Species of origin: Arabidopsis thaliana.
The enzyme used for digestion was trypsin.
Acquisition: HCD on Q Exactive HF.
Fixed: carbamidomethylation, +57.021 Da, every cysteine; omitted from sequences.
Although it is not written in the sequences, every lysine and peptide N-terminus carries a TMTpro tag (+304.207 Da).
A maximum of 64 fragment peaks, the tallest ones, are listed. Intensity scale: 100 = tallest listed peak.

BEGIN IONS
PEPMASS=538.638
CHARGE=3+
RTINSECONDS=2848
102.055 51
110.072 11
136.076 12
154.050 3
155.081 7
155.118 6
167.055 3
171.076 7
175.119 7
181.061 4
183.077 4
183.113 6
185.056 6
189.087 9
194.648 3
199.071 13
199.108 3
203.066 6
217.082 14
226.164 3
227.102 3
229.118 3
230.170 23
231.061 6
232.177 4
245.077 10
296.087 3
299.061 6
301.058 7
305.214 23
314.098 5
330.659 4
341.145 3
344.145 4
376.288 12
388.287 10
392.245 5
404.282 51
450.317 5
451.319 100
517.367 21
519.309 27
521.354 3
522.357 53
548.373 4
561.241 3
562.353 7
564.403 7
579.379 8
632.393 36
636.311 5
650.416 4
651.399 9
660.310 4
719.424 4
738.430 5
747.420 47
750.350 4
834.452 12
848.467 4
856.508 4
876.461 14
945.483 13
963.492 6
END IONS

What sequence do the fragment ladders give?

The precursor sits at m/z 538.638 with charge 3+, so the neutral mass is 1612.892 Da.

Start at 19.018 (water plus a proton) and follow the y series from the C-terminus:
y1 451.319: +432.301 = K(+304.21)
y2 522.357: +71.038 = A
y3 651.399: +129.042 = E
y4 738.430: +87.031 = S
Difference between MH+ and the last y ion: 875.47 = an unresolved gap

b series, N-terminal residue first, counted from a proton (1.007):
b1 404.282: +403.275 = V with the terminal +304.21
b2 517.367: +113.085 = L/I
b3 632.393: +115.026 = D
b4 747.420: +115.027 = D
b5 876.461: +129.041 = E
b6 963.492: +87.031 = S
MH+ less water exceeds the last b ion by 632.40, corresponding to an unresolved gap

The match is the peptide VLDDESEAK. Its calculated mass is 1612.881 Da. Caveat: nothing in these steps tells L from I.

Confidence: 90%
Identified fragments:
E immonium	102.055
int(ES-CO)	189.087
int(ES-H2O)	199.071
int(DD-CO)	203.066
int(ES)	217.082
y(1)++	226.164
int(LD)	229.118
int(DD)	231.061
int(DE)	245.077
whole tag	305.214
int(LDD)	344.145
a(1)	376.288
b(1)	404.282
y(1)	451.319
b(2)	517.367
y(2)	522.357
b(3)	632.393
y(3)	651.399
a(4)	719.424
y(4)	738.430
b(4)	747.420
a(5)	848.467
b(5)	876.461
b(6)-H2O	945.483
b(6)	963.492